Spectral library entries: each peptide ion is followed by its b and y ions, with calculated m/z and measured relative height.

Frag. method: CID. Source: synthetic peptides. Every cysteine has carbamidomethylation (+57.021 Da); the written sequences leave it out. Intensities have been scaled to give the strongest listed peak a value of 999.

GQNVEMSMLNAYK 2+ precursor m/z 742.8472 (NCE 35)
300.130, 76 <b3>
310.176, 87 <y2>
370.194, 2 <y6++>
381.213, 104 <y3>
399.199, 189 <b4>
479.230, 6 <y8++>
495.256, 302 <y4>
528.241, 88 <b5>
593.286, 16 <y10++>
608.340, 175 <y5>
650.307, 81 <y11++>
659.282, 157 <b6>
714.336, 32 <y12++>
739.381, 1 <y6>
746.314, 2 <b7>
826.413, 443 <y7>
877.354, 75 <b8>
957.453, 479 <y8>
990.438, 182 <b9>
1086.496, 999 <y9>
1104.481, 69 <b10>
1175.518, 98 <b11>
1185.564, 145 <y10>
1299.607, 218 <y11>
1338.582, 96 <b12>

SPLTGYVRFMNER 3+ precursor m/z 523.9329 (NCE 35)
175.119, 12 <y1>
185.092, 47 <b2>
275.126, 2 <y4++>
298.176, 58 <b3>
304.162, 1 <y2>
399.224, 84 <b4>
418.204, 11 <y3>
426.711, 15 <y6++>
437.743, 22 <b8++>
476.245, 44 <y7++>
549.245, 4 <y4>
557.777, 75 <y8++>
576.797, 7 <b10++>
586.287, 445 <y9++>
619.309, 11 <b6>
633.819, 2 <b11++>
636.811, 999 <y10++>
693.353, 909 <y11++>
696.313, 11 <y5>
698.340, 20 <b12++>
718.377, 7 <b7>
741.880, 38 <y12++>
852.414, 1 <y6>
874.478, 1 <b8>
1021.547, 1 <b9>
1152.587, 1 <b10>

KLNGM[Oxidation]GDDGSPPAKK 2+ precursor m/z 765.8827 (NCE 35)
242.186, 61 <b2>
275.208, 72 <y2>
496.211, 33 <b10++>
540.350, 582 <y5>
560.286, 22 <b5>
617.308, 46 <b6>
645.293, 240 <y13++>
684.404, 999 <y7>
692.830, 92 <b14++>
701.835, 532 <y14++>
732.334, 412 <b7>
799.431, 647 <y8>
847.361, 536 <b8>
991.415, 648 <b10>
1256.558, 254 <b13>
1289.579, 91 <y13>
1384.653, 112 <b14>

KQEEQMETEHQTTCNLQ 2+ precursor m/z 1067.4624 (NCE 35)
374.203, 3 <y3>
386.203, 20 <b3>
501.227, 10 <y8++>
515.246, 33 <b4>
534.234, 33 <y4>
616.272, 8 <y10++>
635.282, 18 <y5>
643.305, 6 <b5>
699.801, 16 <b11++>
736.329, 81 <y6>
746.314, 4 <y12++>
750.325, 8 <b12++>
774.345, 43 <b6>
810.343, 9 <y13++>
864.388, 38 <y7>
874.864, 9 <y14++>
880.864, 36 <b14++>
903.388, 167 <b7>
939.386, 49 <y15++>
994.428, 999 <b16++>
1001.447, 274 <y8>
1003.415, 316 <y16++>
1004.435, 96 <b8>
1130.490, 63 <y9>
1133.478, 195 <b9>
1231.537, 176 <y10>
1270.537, 246 <b10>
1360.580, 42 <y11>
1398.595, 268 <b11>
1491.620, 78 <y12>
1499.643, 81 <b12>
1600.691, 81 <b13>
1619.679, 12 <y13>
1748.721, 53 <y14>
1760.721, 16 <b14>
1874.764, 6 <b15>
1877.764, 20 <y15>

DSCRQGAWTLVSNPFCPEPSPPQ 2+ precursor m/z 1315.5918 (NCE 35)
428.214, 9 <y4>
519.198, 18 <b4>
525.267, 181 <y5>
647.257, 29 <b5>
654.309, 8 <y6>
704.278, 25 <b6>
738.338, 1 <b13++>
751.362, 460 <y7>
775.315, 86 <b7>
786.865, 3 <b14++>
860.399, 3 <b15++>
911.393, 252 <y8>
961.394, 185 <b8>
988.941, 6 <b17++>
1053.462, 17 <b18++>
1058.461, 26 <y9>
1062.442, 135 <b9>
1101.988, 1 <b19++>
1134.547, 24 <y20++>
1145.504, 25 <b20++>
1155.514, 999 <y10>
1175.526, 323 <b10>
1194.031, 34 <b21++>
1242.557, 63 <b22++>
1258.078, 37 <y22++>
1269.557, 203 <y11>
1274.595, 957 <b11>
1356.589, 583 <y12>
1361.627, 235 <b12>
1455.657, 175 <y13>
1475.670, 920 <b13>
1568.741, 78 <y14>
1572.722, 19 <b14>
1669.789, 97 <y15>
1719.791, 207 <b15>
1855.868, 46 <y16>
1879.821, 319 <b16>
1926.906, 7 <y17>
1976.874, 7 <b17>
1983.927, 21 <y18>

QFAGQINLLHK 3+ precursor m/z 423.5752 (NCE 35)
147.113, 104 <y1>
199.132, 10 <y3++>
255.674, 33 <y4++>
276.134, 111 <b2>
284.172, 65 <y2>
312.695, 168 <y5++>
347.171, 20 <b3>
369.237, 289 <y6++>
397.256, 209 <y3>
404.193, 39 <b4>
433.266, 61 <y7++>
461.777, 988 <y8++>
497.296, 999 <y9++>
510.340, 208 <y4>
532.251, 22 <b5>
561.806, 98 <b10++>
570.830, 55 <y10++>
624.383, 383 <y5>
645.336, 3 <b6>
737.467, 66 <y6>
759.378, 5 <b7>
865.525, 2 <y7>
872.462, 3 <b8>
922.547, 1 <y8>
985.547, 1 <b9>

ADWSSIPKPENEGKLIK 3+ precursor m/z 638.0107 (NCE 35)
187.071, 12 <b2>
187.144, 12 <y3++>
251.192, 4 <y4++>
260.197, 8 <y2>
344.224, 10 <y6++>
373.151, 39 <b3>
373.281, 39 <y3>
401.245, 19 <y7++>
443.227, 16 <b8++>
460.183, 68 <b4>
501.376, 18 <y4>
514.293, 70 <y9++>
547.215, 45 <b5>
556.275, 24 <b10++>
558.397, 52 <y5>
578.340, 64 <y10++>
613.296, 40 <b11++>
626.867, 999 <y11++>
660.299, 61 <b6>
677.817, 9 <b12++>
683.409, 295 <y12++>
687.440, 19 <y6>
706.328, 15 <b13++>
726.925, 748 <y13++>
757.352, 11 <b7>
770.376, 823 <b14++>
770.441, 823 <y14++>
801.483, 21 <y7>
826.918, 25 <b15++>
863.480, 313 <y15++>
883.460, 71 <b16++>
885.446, 10 <b8>
920.994, 57 <y16++>
930.525, 9 <y8>
982.499, 4 <b9>
1027.578, 62 <y9>
1111.542, 12 <b10>
1155.673, 2 <y10>
1225.585, 1 <b11>
1252.726, 7 <y11>
1354.627, 1 <b12>
1539.744, 1 <b14>
1539.874, 1 <y14>

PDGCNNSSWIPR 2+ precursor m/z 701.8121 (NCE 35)
213.087, 50 <b2>
270.108, 27 <b3>
272.172, 999 <y2>
373.203, 9 <y6++>
385.256, 390 <y3>
430.139, 67 <b4>
430.225, 67 <y7++>
487.246, 28 <y8++>
544.182, 112 <b5>
567.261, 27 <y9++>
571.335, 235 <y4>
595.772, 53 <y10++>
653.286, 48 <y11++>
658.225, 544 <b6>
658.367, 544 <y5>
745.257, 407 <b7>
745.399, 407 <y6>
832.289, 23 <b8>
859.442, 250 <y7>
973.485, 291 <y8>
1018.368, 90 <b9>
1131.452, 396 <b10>
1133.516, 92 <y9>
1190.537, 302 <y10>
1228.505, 28 <b11>
1305.564, 96 <y11>

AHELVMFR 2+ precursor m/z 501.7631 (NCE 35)
175.119, 20 <y1>
209.103, 414 <b2>
322.187, 49 <y2>
338.146, 271 <b3>
341.173, 1 <b6++>
451.230, 95 <b4>
453.228, 138 <y3>
466.245, 315 <y7++>
550.298, 98 <b5>
552.296, 193 <y4>
665.380, 400 <y5>
681.339, 35 <b6>
794.423, 999 <y6>
828.407, 32 <b7>
931.482, 2 <y7>